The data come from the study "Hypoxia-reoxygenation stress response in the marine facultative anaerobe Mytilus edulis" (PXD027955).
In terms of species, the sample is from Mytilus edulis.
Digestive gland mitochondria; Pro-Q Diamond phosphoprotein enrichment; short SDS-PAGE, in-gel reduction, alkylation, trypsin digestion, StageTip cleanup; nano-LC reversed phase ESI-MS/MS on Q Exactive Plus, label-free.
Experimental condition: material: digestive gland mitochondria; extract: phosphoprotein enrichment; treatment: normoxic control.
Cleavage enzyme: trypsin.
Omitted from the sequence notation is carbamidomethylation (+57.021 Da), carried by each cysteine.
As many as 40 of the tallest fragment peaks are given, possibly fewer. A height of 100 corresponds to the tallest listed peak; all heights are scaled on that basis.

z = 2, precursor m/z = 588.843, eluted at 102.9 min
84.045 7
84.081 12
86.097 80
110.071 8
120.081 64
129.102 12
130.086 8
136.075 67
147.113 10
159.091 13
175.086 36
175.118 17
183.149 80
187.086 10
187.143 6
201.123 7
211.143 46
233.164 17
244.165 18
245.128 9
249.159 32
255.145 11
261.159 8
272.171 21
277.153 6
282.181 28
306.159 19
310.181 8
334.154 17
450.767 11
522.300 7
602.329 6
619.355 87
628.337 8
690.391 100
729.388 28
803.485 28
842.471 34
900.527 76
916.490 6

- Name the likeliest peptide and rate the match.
  LYPIAPFISR, almost certain, 99%

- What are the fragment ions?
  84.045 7 ?
84.081 12 ?
86.097 80 immonium L/I
110.071 8 ?
120.081 64 immonium F
129.102 12 ?
130.086 8 ?
136.075 67 immonium Y
147.113 10 ?
159.091 13 ?
175.086 36 ?
175.118 17 y1
183.149 80 int(PI-CO)
187.086 10 ?
187.143 6 ?
201.123 7 int(IS)
211.143 46 int(PI)
233.164 17 int(FI-CO)
244.165 18 ?
245.128 9 int(PF)
249.159 32 a2
255.145 11 ?
261.159 8 int(FI)
272.171 21 ?
277.153 6 b2
282.181 28 int(PIA)
306.159 19 ?
310.181 8 y5++
334.154 17 ?
450.767 11 y8++
522.300 7 y4
602.329 6 y5-NH3
619.355 87 y5
628.337 8 ?
690.391 100 y6
729.388 28 ?
803.485 28 ?
842.471 34 ?
900.527 76 y8
916.490 6 ?

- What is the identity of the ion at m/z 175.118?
  The peak at m/z 175.118 is y1: the last residue (R), charge 1+.

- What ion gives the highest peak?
  m/z 690.391 represents y6, namely the last 6 residues (APFISR), charge 1+.

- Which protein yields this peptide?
  Cytochrome P450 (MEDL_14155, A0A8S3QV27), residues 325 to 334 (other genes whose proteins hold it: 2).

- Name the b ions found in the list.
  b2.